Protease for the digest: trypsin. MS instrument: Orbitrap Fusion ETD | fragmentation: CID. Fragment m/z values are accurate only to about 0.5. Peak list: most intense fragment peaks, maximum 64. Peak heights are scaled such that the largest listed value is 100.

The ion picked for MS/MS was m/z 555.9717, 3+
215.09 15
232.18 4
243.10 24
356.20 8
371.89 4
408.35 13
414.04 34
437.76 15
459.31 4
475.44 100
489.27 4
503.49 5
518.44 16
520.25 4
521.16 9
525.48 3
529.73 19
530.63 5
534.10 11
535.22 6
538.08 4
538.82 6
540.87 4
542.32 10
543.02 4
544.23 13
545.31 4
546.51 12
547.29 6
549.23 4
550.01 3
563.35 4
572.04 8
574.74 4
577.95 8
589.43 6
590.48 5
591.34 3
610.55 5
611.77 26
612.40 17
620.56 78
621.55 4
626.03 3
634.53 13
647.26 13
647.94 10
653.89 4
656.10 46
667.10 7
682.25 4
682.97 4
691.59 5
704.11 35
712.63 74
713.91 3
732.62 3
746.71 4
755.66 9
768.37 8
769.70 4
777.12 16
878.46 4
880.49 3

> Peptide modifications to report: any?
Yes. Modification list: carbamidomethylation on C12.

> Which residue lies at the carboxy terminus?
Arginine (R)

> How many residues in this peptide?
Number of residues: 14.

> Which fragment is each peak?
y2 +GR (232.18) | y4 +PC(+57.02) (489.27) | y9²⁺ (572.04) | y10²⁺ +P (620.56) | y10³⁺ (414.04) | y11²⁺ +A (656.10) | y11³⁺ (437.76) | y12²⁺ +I (712.63) | y12³⁺ (475.44) | y13²⁺ +E (777.12) | y13³⁺ (518.44) | b2 +LE (243.10) | b3 +I (356.20) | b10²⁺ (589.43) | a2 or y2-NH3 (215.09)

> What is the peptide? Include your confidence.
{"LEIAPPFRPRPC(+57.02)GR": "very high"}